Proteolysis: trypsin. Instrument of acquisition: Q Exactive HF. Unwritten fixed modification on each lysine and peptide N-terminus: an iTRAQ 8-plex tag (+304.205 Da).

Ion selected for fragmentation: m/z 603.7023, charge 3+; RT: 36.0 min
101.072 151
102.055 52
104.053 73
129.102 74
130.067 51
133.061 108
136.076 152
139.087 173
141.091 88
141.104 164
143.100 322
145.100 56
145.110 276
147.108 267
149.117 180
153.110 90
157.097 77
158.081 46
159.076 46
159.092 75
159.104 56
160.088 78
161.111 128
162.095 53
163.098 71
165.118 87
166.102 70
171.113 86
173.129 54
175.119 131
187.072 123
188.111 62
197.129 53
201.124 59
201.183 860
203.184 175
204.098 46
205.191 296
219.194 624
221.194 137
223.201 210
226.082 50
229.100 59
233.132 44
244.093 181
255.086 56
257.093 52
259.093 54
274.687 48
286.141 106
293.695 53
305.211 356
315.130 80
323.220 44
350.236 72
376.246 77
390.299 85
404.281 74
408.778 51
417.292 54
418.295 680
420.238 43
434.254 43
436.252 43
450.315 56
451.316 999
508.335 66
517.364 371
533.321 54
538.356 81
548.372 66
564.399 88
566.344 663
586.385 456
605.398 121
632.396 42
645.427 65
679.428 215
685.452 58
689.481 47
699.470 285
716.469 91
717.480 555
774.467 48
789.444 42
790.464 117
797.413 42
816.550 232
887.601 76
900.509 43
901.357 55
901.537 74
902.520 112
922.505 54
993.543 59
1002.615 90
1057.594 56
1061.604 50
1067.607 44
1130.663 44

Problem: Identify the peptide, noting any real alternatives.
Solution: LVSIVADQLDK 0.99

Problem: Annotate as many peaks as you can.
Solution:
- 451.316: y1+
- 418.295: b1+
- 566.344: y2+
- 717.480: b4+
- 586.385: b3-H2O+
- 517.364: b2+
- 305.211: whole tag
- 699.470: b4-H2O+
- 816.550: b5+
- 679.428: y3+
- 101.072: Q immonium
- 790.464: y4-NH3+
- 286.141: VAD internal
- 1002.615: b7+
- 390.299: a1+
- 315.130: ADQ internal
- 993.543: y6+
- 922.505: y5+
- 689.481: a4+
- 1130.663: b8+

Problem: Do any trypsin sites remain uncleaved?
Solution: No, none.

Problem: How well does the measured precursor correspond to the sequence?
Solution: From the calculated m/z, 603.7029, an error of -1.0 ppm follows.